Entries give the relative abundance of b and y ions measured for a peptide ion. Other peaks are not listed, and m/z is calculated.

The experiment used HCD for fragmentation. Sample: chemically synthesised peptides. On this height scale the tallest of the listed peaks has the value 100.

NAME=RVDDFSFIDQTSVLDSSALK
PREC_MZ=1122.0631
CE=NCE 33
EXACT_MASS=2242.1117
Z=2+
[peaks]
[147.1128,61] (y1);
[260.1969,47] (y2);
[331.2340,30] (y3);
[371.2037,44] (b3);
[418.2660,23] (y4);
[486.2307,95] (b4);
[505.2980,69] (y5);
[612.2882,19] (b10²⁺);
[620.3250,21] (y6);
[733.4091,30] (y7);
[867.3995,51] (b7);
[980.4836,72] (b8);
[1095.5105,100] (b9);
[1148.6157,20] (y11);
[1223.5691,33] (b10);
[1324.6168,26] (b11);
[1411.6488,21] (b12);
[1510.7173,38] (b13);
[1623.8013,18] (b14);
[1738.8282,55] (b15)

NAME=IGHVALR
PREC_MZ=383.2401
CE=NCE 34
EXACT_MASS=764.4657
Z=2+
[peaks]
[171.1128,3] (b2);
[175.1190,100] (y1);
[288.2030,26] (y2);
[359.2401,11] (y3);
[478.2773,2] (b5);
[652.3889,41] (y6)

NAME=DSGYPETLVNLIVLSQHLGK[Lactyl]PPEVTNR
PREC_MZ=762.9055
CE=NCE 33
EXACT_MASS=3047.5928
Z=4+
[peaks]
[175.1190,7] (y1);
[203.0663,7] (b2);
[260.0877,17] (b3);
[358.1903,10] (y6²⁺);
[390.2096,7] (y3);
[406.7167,38] (y7²⁺);
[423.1510,9] (b4);
[489.2780,12] (y4);
[618.3206,5] (y5);
[649.2464,1] (b6);
[660.3569,9] (y11²⁺);
[715.3734,24] (y6);
[724.3862,5] (y12²⁺);
[750.2941,4] (b7);
[767.9023,13] (y13²⁺);
[812.4261,100] (y7);
[824.4443,16] (y14²⁺);
[863.3781,5] (b8);
[873.9785,29] (y15²⁺);
[876.1569,3] (y23³⁺);
[930.5114,13] (y24³⁺);
[930.5205,13] (y16²⁺);
[962.4465,3] (b9);
[987.0626,4] (y17²⁺);
[1012.5422,7] (y8);
[1044.0840,11] (y18²⁺);
[1069.5636,41] (y9);
[1076.4895,6] (b10);
[1093.6183,5] (y19²⁺);
[1150.1603,2] (y20²⁺);
[1182.6477,19] (y10);
[1189.5735,7] (b11);
[1200.6841,6] (y21²⁺);
[1265.2054,1] (y22²⁺);
[1302.6576,1] (b12);
[1319.7067,7] (y11);
[1447.7653,2] (y12);
[1534.7972,4] (y13);
[1647.8813,2] (y14);
[1746.9497,2] (y15)

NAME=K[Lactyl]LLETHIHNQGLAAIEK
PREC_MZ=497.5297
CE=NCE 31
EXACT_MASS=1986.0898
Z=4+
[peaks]
[147.1128,100] (y1);
[266.1605,5] (y5²⁺);
[276.1554,55] (y2);
[314.2074,50] (b2);
[351.2133,4] (y7²⁺);
[386.8804,6] (b9³⁺);
[389.2395,23] (y3);
[397.7240,11] (b6²⁺);
[415.2425,4] (y8²⁺);
[427.2915,21] (b3);
[429.5666,28] (b10³⁺);
[444.2457,2] (y12³⁺);
[448.5737,53] (b11³⁺);
[460.2766,56] (y4);
[472.2640,18] (y9²⁺);
[477.9283,10] (y13³⁺);
[522.7955,8] (b8²⁺);
[531.3137,91] (y5);
[540.7935,5] (y10²⁺);
[556.3341,14] (b4);
[558.6371,4] (y15³⁺);
[579.8170,9] (b9²⁺);
[597.3355,3] (y11²⁺);
[643.8462,15] (b10²⁺);
[644.3978,22] (y6);
[672.3569,45] (b11²⁺);
[701.4192,54] (y7);
[716.3888,10] (y13²⁺);
[728.8990,16] (b12²⁺);
[764.4175,11] (b13²⁺);
[780.9101,4] (y14²⁺);
[794.4407,14] (b6);
[799.9361,16] (b14²⁺);
[829.4778,13] (y8);
[837.4521,2] (y15²⁺);
[907.5247,7] (b7);
[943.5208,12] (y9);
[1080.5796,2] (y10);
[1158.6266,1] (b9);
[1193.6637,2] (y11);
[1286.6852,3] (b10)

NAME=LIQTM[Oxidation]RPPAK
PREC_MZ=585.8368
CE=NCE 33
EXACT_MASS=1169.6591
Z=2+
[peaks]
[147.1128,50] (y1);
[227.1754,56] (b2);
[412.2554,48] (y4);
[816.4396,100] (y7);
[944.4982,65] (y8)

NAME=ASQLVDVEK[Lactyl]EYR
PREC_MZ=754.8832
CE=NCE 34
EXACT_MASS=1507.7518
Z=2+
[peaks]
[159.0764,8] (b2);
[175.1190,86] (y1);
[287.1350,25] (b3);
[338.1823,31] (y2);
[400.2191,21] (b4);
[499.2875,24] (b5);
[555.2773,19] (y8²⁺);
[667.3409,21] (y4);
[796.3835,24] (y5);
[895.4520,33] (y6);
[1010.4789,100] (y7);
[1109.5474,63] (y8);
[1222.6313,36] (y9)

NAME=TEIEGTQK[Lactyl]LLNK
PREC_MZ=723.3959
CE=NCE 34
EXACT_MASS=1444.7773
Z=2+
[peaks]
[147.1128,14] (y1);
[231.0975,100] (b2);
[261.1557,24] (y2);
[344.1816,13] (b3);
[374.2398,19] (y3);
[473.2242,3] (b4);
[487.3239,18] (y4);
[687.4399,12] (y5);
[815.4985,9] (y6);
[916.5462,8] (y7);
[959.4680,4] (b8);
[973.5677,46] (y8);
[1102.6102,41] (y9);
[1215.6943,23] (y10)

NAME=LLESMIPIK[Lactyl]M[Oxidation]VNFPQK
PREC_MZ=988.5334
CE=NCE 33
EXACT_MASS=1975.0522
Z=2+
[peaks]
[147.1128,27] (y1);
[227.1754,87] (b2);
[356.2180,36] (b3);
[372.2242,100] (y3);
[443.2500,22] (b4);
[519.2925,41] (y4);
[574.2905,28] (b5);
[633.3355,43] (y5);
[645.3497,23] (y10²⁺);
[732.4039,20] (y6);
[879.4393,12] (y7);
[1079.5554,27] (y8);
[1289.6923,99] (y10);
[1402.7762,13] (y11)

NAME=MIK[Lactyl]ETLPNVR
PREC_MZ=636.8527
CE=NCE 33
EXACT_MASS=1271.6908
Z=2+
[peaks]
[175.1190,43] (y1);
[245.1318,9] (b2);
[274.1874,2] (y2);
[388.2303,3] (y3);
[445.2479,18] (b3);
[485.2831,62] (y4);
[500.2626,2] (b8²⁺);
[514.7904,7] (y8²⁺);
[571.3324,6] (y9²⁺);
[574.2905,3] (b4);
[598.3671,22] (y5);
[675.3382,1] (b5);
[699.4148,77] (y6);
[828.4574,100] (y7);
[1028.5735,99] (y8);
[1141.6576,7] (y9)

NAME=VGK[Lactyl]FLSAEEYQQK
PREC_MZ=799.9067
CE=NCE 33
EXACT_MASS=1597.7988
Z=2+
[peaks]
[147.1128,21] (y1);
[157.0972,8] (b2);
[275.1714,10] (y2);
[357.2133,100] (b3);
[403.2299,13] (y3);
[504.2816,8] (b4);
[566.2933,26] (y4);
[695.3359,15] (y5);
[824.3785,13] (y6);
[895.4156,19] (y7);
[982.4476,48] (y8);
[1095.5317,21] (y9);
[1242.6001,15] (y10)

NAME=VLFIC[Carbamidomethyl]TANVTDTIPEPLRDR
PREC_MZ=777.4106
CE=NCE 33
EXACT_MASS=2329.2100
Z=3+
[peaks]
[175.1190,28] (y1);
[213.1598,67] (b2);
[290.1459,2] (y2);
[328.6956,3] (y5²⁺);
[360.2282,29] (b3);
[441.7432,10] (y7²⁺);
[473.3122,3] (b4);
[498.2853,2] (y8²⁺);
[548.8091,26] (y9²⁺);
[606.3226,3] (y10²⁺);
[656.3839,10] (y5);
[656.8464,15] (y11²⁺);
[706.3806,8] (y12²⁺);
[763.4021,19] (y13²⁺);
[798.9207,23] (y14²⁺);
[849.4445,48] (y15²⁺);
[882.4792,13] (y7);
[929.4598,100] (y16²⁺);
[986.0018,52] (y17²⁺);
[995.5632,2] (y8);
[1059.5360,44] (y18²⁺);
[1096.6110,10] (y9);
[1116.0781,6] (y19²⁺);
[1312.6855,3] (y11)